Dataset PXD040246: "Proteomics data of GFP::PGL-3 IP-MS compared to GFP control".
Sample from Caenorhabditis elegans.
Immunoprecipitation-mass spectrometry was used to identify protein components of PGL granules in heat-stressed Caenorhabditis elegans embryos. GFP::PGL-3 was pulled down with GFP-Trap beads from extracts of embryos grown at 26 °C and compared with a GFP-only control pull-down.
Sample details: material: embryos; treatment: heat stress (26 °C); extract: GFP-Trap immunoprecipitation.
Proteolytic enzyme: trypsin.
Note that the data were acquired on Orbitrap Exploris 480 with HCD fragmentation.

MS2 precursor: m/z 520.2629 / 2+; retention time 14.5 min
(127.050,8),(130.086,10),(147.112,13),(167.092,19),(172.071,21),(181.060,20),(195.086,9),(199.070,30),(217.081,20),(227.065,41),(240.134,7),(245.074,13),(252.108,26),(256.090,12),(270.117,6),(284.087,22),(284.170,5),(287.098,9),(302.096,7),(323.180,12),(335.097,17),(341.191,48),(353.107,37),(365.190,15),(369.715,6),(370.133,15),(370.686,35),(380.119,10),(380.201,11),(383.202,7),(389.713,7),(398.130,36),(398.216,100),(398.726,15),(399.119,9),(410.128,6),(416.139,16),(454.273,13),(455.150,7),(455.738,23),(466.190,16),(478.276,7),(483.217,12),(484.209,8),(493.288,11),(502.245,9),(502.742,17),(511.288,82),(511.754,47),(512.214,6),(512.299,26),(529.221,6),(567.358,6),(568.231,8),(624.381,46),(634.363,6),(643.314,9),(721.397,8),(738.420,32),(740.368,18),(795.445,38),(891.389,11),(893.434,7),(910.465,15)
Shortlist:
- EDGNILGH(cam)K (confidence 75%)
Peak annotations:
m/z 398.216: y3
m/z 341.191: y2
m/z 624.381: y5
m/z 227.065: b2-H2O
m/z 795.445: y7
m/z 398.130: b4-H2O
m/z 738.420: y6
m/z 252.108: int GH(cam)
m/z 455.738: y8++
m/z 284.087: b3-H2O
m/z 172.071: int GN
m/z 217.081: a2
m/z 416.139: b4
m/z 910.465: y8
m/z 365.190: int LGH(cam)
m/z 245.074: b2
m/z 147.112: y1
m/z 323.180: y2-H2O
m/z 380.201: y3-H2O
m/z 493.288: y4-H2O
m/z 130.086: y1-NH3
m/z 287.098: int DGN
m/z 721.397: y6-NH3
m/z 389.713: y7-NH3++
m/z 302.096: b3
m/z 478.276: int ILGH(cam)
m/z 893.434: y8-NH3
m/z 369.715: y6++
m/z 529.221: b5